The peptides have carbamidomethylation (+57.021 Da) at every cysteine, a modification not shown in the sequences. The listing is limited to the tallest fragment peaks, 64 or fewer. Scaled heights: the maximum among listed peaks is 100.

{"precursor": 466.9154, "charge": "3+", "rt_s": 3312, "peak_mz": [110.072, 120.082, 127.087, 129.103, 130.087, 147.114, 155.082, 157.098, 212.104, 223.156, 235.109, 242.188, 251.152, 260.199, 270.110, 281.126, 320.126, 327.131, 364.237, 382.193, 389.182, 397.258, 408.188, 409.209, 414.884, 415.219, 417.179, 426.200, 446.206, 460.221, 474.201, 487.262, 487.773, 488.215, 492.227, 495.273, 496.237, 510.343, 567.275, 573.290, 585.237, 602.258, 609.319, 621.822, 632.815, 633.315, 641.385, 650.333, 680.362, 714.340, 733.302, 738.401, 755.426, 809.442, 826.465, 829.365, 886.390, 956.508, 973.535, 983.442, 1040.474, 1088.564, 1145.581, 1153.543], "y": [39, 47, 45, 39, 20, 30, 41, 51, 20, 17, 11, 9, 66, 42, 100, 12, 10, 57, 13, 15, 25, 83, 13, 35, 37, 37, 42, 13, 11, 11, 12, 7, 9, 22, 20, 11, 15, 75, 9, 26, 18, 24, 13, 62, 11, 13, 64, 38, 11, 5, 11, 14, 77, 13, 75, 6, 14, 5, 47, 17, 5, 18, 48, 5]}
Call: VGPGDFANMLHLK (very high, 99%)
Mods: none
Intensity explained: 83%
From protein: Leucine-rich repeat neuronal protein 2 (LRRN2, O75325)
Location: 276-288
Measured neutral mass: 1397.724 Da
Marked peaks: 147.114 -> y(1)+, 260.199 -> y(2)+, 397.258 -> y(3)+, 510.343 -> y(4)+, 641.385 -> y(5)+, 755.426 -> y(6)+, 826.465 -> y(7)+, 973.535 -> y(8)+, 1088.564 -> y(9)+, 1145.581 -> y(10)+, 573.290 -> y(10)++, 621.822 -> y(11)++, 414.884 -> y(11)+++, 650.333 -> y(12)++, 157.098 -> b(2)+, 426.200 -> b(5)+, 130.087 -> y(1)-NH3+, 242.188 -> y(2)-H2O+, 738.401 -> y(6)-NH3+, 809.442 -> y(7)-NH3+, 956.508 -> y(8)-NH3+, 408.188 -> b(5)-H2O+, 129.103 -> a(2)+, 127.087 -> internal GP-CO, 155.082 -> internal GP, 212.104 -> internal GPG, 223.156 -> internal LH-CO, 251.152 -> internal LH, 270.110 -> internal PGD, 320.126 -> internal GDF, 327.131 -> internal GPGD, 364.237 -> internal LHL, 382.193 -> internal MLH, 417.179 -> internal PGDF, 488.215 -> internal PGDFA, 496.237 -> internal NMLH, 602.258 -> internal PGDFAN, 110.072 -> immonium H, 120.082 -> immonium F, 415.219 -> y(11)+++ isotope

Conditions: The sample is from Homo sapiens. Digestion protease: trypsin. MS2 fragmentation method: HCD.